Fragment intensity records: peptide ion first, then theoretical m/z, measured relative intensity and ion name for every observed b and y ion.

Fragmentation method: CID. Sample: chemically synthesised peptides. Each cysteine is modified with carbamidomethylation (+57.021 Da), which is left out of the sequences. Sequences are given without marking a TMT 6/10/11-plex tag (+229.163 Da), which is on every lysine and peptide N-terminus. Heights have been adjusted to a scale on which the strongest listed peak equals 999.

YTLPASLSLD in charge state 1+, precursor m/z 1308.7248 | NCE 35
393.23	100	b1
494.28	350	b2
607.37	999	b3
702.37	210	y7
704.42	60	b4
775.46	350	b5
815.45	60	y8
862.49	519	b6
916.50	20	y9
975.57	659	b7
1062.60	829	b8
1175.69	579	b9

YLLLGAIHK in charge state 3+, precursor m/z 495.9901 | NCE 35
257.17	769	y2^2+
313.71	180	y3^2+
349.23	30	y4^2+
376.28	659	y1
377.74	170	y5^2+
434.28	20	y6^2+
506.32	20	b2
513.33	999	y2
547.37	20	y8^2+
555.85	200	b8^2+
619.40	150	b3
626.42	100	y3
697.46	20	y4
732.49	100	b4
754.48	50	y5
789.51	270	b5
860.54	669	b6
973.63	370	b7

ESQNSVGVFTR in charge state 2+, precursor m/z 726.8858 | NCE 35
276.17	50	y2
359.21	420	b1
423.24	160	y3
440.24	10	y8^2+
446.24	160	b2
522.30	60	y4
547.78	20	y10^2+
574.30	250	b3
579.32	340	y5
678.39	180	y6
688.35	310	b4
765.43	270	y7
775.38	430	b5
874.45	480	b6
879.47	330	y8
931.47	629	b7
1007.53	220	y9
1030.54	789	b8
1094.56	999	y10
1177.61	270	b9
1278.65	260	b10

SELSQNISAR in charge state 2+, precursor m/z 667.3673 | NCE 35
246.16	30	y2
317.20	160	b1
333.19	50	y3
446.27	539	y4
559.33	360	b3
560.32	180	y5
646.36	250	b4
688.37	90	y6
774.42	230	b5
775.41	420	y7
888.49	999	y8
1001.55	310	b7
1017.53	180	y9
1088.58	130	b8
1159.62	140	b9

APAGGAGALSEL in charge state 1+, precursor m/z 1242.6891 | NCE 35
398.26	10	b2
469.30	90	b3
526.32	70	b4
583.34	90	b5
654.38	150	b6
711.40	170	b7
774.40	50	y9
782.44	450	b8
895.52	579	b9
942.49	999	y11
982.55	310	b10
1111.59	739	b11

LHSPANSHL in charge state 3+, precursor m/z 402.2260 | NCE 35
132.10	79	y1
240.66	342	b2^2+
269.16	53	y2
271.14	26	y5^2+
284.18	762	b3^2+
319.67	999	y6^2+
332.70	26	b4^2+
343.25	894	b1
356.19	79	y3
363.18	631	y7^2+
368.22	210	b5^2+
425.24	26	b6^2+
468.76	53	b7^2+
470.24	79	y4
480.31	473	b2
537.29	394	b8^2+
541.27	105	y5
567.35	447	b3
638.33	473	y6
725.36	53	y7